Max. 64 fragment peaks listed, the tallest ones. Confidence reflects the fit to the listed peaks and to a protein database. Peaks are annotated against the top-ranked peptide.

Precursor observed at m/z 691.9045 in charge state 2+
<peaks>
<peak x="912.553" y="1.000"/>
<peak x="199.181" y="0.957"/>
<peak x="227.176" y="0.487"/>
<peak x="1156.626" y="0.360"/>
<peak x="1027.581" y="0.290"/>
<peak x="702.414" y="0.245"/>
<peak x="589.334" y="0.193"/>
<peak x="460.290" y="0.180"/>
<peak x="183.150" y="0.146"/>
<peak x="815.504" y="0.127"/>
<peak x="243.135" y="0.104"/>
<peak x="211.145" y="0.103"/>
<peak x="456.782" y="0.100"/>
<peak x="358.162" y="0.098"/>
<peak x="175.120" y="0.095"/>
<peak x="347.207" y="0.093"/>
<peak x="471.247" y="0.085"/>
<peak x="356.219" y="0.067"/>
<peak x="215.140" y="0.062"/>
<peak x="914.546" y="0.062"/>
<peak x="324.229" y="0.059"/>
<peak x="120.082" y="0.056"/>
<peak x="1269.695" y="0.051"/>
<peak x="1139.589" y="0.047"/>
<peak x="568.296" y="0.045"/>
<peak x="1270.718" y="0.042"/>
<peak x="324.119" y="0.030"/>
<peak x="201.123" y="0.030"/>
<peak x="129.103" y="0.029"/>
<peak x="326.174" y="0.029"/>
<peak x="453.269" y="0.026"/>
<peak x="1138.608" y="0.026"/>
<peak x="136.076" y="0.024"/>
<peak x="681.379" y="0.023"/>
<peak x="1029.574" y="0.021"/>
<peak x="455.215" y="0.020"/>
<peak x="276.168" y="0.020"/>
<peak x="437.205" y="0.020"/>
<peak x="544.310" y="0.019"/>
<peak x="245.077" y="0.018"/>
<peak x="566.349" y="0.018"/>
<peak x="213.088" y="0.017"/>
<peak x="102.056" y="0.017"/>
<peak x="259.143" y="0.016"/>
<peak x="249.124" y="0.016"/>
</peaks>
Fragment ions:
y1 +R: 175.120
y2 +T: 276.168
y3 +A: 347.207
y4 +L: 460.290
y5 +E: 589.334
y6 +L: 702.414
y7 +L: 815.504
y8 +P: 912.553
y8++: 456.782
y9 +D: 1027.581
y10 +E: 1156.626
y11 +L: 1269.695
b2 +LL: 227.176
b3 +E: 356.219
b4 +D: 471.247
b5 +P: 568.296
b6 +L: 681.379
y2-NH3: 259.143
y10-H2O: 1138.608
y10-NH3: 1139.589
a2: 199.181
internal-PL-CO: 183.150
internal-PL: 211.145
internal-DP: 213.088
internal-LE-CO: 215.140
internal-LE: 243.135
internal-ED: 245.077
internal-PLL: 324.229
internal-DPL: 326.174
internal-LED: 358.162
internal-PLLE: 453.269
internal-LEDP: 455.215
Imm-E: 102.056
Best hit: LLEDPLLELATR
Est. probability: 99%
Modified residues: none | Calculated monoisotopic mass: 1381.7817 Da | From protein: UPF0652 protein (DDB_G0293552, Q54BM8) | Taxon: Dictyostelium discoideum | Precursor neutral mass: 1381.794 Da

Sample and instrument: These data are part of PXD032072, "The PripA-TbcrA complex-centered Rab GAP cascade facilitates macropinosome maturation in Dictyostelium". Taxonomy: Dictyostelium discoideum. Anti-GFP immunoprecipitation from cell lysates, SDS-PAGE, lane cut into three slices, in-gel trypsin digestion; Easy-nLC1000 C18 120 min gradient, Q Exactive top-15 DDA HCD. Enzymatic digestion was performed using trypsin. Measured on Q Exactive (HCD).